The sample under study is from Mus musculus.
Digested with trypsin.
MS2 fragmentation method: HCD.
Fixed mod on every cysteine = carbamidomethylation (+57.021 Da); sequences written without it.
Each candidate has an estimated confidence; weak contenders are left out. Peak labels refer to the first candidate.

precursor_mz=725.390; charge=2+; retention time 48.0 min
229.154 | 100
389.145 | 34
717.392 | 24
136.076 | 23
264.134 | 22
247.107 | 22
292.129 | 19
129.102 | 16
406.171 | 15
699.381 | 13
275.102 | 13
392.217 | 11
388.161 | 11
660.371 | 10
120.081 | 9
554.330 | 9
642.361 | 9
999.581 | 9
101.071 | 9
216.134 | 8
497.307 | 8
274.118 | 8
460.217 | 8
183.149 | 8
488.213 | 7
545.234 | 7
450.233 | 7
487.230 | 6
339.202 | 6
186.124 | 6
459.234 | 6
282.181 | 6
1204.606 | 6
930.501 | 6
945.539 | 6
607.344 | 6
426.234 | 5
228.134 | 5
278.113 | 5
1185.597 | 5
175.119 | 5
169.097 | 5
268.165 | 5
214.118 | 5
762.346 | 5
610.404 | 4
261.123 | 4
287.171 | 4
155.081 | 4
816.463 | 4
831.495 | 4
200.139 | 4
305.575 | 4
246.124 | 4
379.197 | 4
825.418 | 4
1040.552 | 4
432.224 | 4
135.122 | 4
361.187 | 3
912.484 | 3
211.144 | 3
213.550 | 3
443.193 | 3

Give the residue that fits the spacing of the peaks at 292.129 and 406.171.
The observed gap, 114.042, agrees with the residue mass of asparagine (N), 114.043.

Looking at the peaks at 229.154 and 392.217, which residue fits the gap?
The gap is 163.063, which matches tyrosine (Y), residue mass 163.063.

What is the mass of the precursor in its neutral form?
By the relation M = (m/z − 1.00728) × 2, M is 1448.765 Da.

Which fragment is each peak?
229.154 → y2
392.217 → y3
607.344 → y5
945.539 → y9
292.129 → b2
406.171 → b3
211.144 → y2-H2O
660.371 → y6-H2O
274.118 → b2-H2O
275.102 → b2-NH3
388.161 → b3-H2O
389.145 → b3-NH3
487.230 → b4-H2O
488.213 → b4-NH3
545.234 → b5-NH3
825.418 → b8-H2O
1040.552 → b10-H2O
1204.606 → b11-NH3
101.071 → a1
264.134 → a2
155.081 → internal GP
186.124 → internal NV-CO
214.118 → internal NV
216.134 → internal SK
261.123 → internal YP
268.165 → internal GPL
278.113 → internal YN
282.181 → internal PLA
287.171 → internal ASK
339.202 → internal GPLA
361.187 → internal SKY-H2O
379.197 → internal SKY
450.233 → internal ASKY
497.307 → internal PLASK
136.076 → imm. Y

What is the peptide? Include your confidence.
QYNVGPLASKYPL
Confidence in the match: near certain

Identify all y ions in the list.
y2, y3, y5 and y9.

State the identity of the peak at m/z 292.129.
The ion at m/z 292.129 is b2, corresponding to the first 2 residues (QY), charge 1+.

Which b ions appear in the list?
b2 and b3.